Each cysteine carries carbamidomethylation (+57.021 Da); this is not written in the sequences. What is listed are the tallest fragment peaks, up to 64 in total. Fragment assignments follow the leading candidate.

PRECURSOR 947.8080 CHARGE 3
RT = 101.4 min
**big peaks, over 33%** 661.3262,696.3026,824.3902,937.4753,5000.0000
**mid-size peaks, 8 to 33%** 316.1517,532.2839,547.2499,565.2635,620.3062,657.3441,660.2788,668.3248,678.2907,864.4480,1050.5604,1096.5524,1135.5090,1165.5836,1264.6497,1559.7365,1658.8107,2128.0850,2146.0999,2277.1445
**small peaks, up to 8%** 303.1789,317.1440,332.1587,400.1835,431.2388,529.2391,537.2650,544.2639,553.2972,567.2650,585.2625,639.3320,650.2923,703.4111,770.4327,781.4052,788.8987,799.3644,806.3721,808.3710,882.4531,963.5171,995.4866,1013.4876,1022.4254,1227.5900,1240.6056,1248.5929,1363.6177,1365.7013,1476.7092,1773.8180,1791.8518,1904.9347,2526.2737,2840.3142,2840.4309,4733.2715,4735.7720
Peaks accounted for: 303.1789 = y2, 316.1517 = internal TVD, 317.1440 = b3, 400.1835 = b4-H2O, 431.2388 = y3, 532.2839 = y4, 537.2650 = a5, 547.2499 = b5-H2O, 553.2972 = internal PNDIL, 565.2635 = b5, 661.3262 = y5, 668.3248 = internal PNDILD, 678.2907 = b6-H2O, 696.3026 = b6, 788.8987 = y13-NH3^2, 806.3721 = y6-H2O, 824.3902 = y6, 937.4753 = y7, 1022.4254 = b9, 1050.5604 = y8, 1135.5090 = b10, 1165.5836 = y9, 1248.5929 = b11, 1264.6497 = y10, 1363.6177 = b12, 1365.7013 = y11, 1476.7092 = b13, 1559.7365 = b14-H2O, 1658.8107 = b15-H2O, 1791.8518 = b16, 1904.9347 = b17, 2128.0850 = y18-H2O, 2146.0999 = y18, 2277.1445 = y19
Interpretation: SQTTFMPNDILDLTVDLLYETQQR (0.99)
Monoisotopic mass: 2840.3902 Da; Intensity explained: 72%; Backbone bonds with an ion: 17 of 23; Observed mass: 2840.402 Da; Stretches of unproven order: S1-T3, T4-F5, P7-D9, Q23-R24

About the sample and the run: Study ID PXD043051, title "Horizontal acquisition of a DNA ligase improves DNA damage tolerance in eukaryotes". The sample originates from Adineta vaga. Recorded for this sample: material: whole animal soluble protein extract. Proteins were subjected to digestion with trypsin. Mass spectrometer: timsTOF Pro.